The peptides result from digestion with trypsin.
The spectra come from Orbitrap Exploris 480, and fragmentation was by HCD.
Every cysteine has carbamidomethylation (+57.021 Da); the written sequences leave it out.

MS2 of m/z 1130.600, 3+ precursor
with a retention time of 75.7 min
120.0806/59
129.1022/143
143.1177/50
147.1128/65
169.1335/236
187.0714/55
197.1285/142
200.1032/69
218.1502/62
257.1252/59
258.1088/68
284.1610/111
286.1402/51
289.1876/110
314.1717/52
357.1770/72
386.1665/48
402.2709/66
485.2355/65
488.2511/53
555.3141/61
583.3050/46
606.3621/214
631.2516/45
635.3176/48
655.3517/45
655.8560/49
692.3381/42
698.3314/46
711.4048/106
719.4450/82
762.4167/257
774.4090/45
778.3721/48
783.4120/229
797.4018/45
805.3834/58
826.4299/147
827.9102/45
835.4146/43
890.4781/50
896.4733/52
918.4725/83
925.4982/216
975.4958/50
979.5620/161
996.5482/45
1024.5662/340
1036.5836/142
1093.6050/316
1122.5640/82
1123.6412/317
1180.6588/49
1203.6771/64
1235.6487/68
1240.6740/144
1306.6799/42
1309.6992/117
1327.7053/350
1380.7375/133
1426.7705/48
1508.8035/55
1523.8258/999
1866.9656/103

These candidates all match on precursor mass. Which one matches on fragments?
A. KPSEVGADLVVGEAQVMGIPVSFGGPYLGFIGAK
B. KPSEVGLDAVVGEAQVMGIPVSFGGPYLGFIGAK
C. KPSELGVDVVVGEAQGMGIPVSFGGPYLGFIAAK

Option C, KPSELGVDVVVGEAQGMGIPVSFGGPYLGFIAAK. Ion types: b and y; matched: 3 for A, 5 for B and 27 for C.

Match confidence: confident, 99%
Identified fragments: 120.0806 -> imm. F; 129.1022 -> y1-H2O; 147.1128 -> y1; 169.1335 -> PV-CO internal; 187.0714 -> GE internal; 197.1285 -> PV internal; 200.1032 -> AQ internal; 218.1502 -> y2; 257.1252 -> AQG internal; 258.1088 -> GEA internal; 284.1610 -> PVS internal; 286.1402 -> VGE internal; 289.1876 -> y3; 314.1717 -> VDV internal; 357.1770 -> VGEA internal; 386.1665 -> GEAQ internal; 402.2709 -> y4; 488.2511 -> PVSFG internal; 555.3141 -> b5; 583.3050 -> PSELGV internal; 606.3621 -> y6; 655.3517 -> b13 2+; 655.8560 -> b13 2+ iso1; 711.4048 -> b7; 719.4450 -> y7; 762.4167 -> y15 2+; 774.4090 -> b16-H2O 2+; 783.4120 -> b16 2+; 826.4299 -> b8; 925.4982 -> b9; 979.5620 -> y9; 1024.5662 -> b10; 1036.5836 -> y10; 1093.6050 -> y11; 1123.6412 -> b11; 1180.6588 -> b12; 1240.6740 -> y12; 1309.6992 -> b13; 1327.7053 -> y13; 1380.7375 -> b14; 1426.7705 -> y14; 1508.8035 -> b15; 1523.8258 -> y15; 1866.9656 -> b19